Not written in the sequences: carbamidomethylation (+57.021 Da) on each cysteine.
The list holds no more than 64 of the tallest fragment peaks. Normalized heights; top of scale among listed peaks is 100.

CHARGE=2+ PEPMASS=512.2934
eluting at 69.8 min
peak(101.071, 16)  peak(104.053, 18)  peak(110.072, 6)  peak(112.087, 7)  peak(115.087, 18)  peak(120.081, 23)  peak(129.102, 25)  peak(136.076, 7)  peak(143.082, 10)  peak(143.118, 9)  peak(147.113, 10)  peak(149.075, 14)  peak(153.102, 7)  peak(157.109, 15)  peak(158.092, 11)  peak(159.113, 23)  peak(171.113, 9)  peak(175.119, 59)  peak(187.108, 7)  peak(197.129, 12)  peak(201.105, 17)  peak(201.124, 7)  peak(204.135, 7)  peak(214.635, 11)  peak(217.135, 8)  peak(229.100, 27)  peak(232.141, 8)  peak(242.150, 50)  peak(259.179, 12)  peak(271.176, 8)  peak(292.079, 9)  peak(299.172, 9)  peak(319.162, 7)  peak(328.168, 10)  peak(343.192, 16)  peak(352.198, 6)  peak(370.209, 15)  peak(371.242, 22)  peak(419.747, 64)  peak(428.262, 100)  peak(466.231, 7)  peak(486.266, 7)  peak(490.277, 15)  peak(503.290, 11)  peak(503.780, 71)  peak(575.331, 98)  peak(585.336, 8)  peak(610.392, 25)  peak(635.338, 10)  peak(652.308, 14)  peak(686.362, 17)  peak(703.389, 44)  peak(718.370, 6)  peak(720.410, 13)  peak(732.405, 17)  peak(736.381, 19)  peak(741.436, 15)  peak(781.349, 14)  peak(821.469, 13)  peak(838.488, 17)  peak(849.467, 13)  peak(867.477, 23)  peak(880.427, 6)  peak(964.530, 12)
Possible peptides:
  RFSLMTLR | 50%
  RFSIMTLR | 50%
Mass alone cannot separate the I and L versions.
Neutral mass: 1022.572 Da
Assignments (first sequence):
  503.780 precursor-NH3++
  175.119 y1+
  703.389 y6-NH3+
  867.477 y7+
  120.081 imm. F
  371.242 y3-H2O+
  736.381 b6+
  104.053 imm. M
  157.109 y1-H2O+
  821.469 a7+
  720.410 y6+
  849.467 b7+
  503.290 precursor-H2O++
  158.092 y1-NH3+
  635.338 b5+
  271.176 y2-NH3+
  112.087 imm. R-NH3
  718.370 b6-H2O+
  352.198 y6-NH3++
Likely also present: AAVEWFDGK (2+), giving b2+ 143.082, y1+ 147.113, y2+ 204.135, b3+ 242.150, y3+ 319.162, y4+ 466.231, y5+ 652.308, y6+ 781.349, y7+ 880.427

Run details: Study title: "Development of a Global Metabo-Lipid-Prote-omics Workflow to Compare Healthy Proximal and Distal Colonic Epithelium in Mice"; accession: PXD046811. Species: Mus musculus. Sample details: genotype: wild type; health: healthy. Peptides were produced with trypsin as the protease. Measured on Q Exactive HF-X (HCD).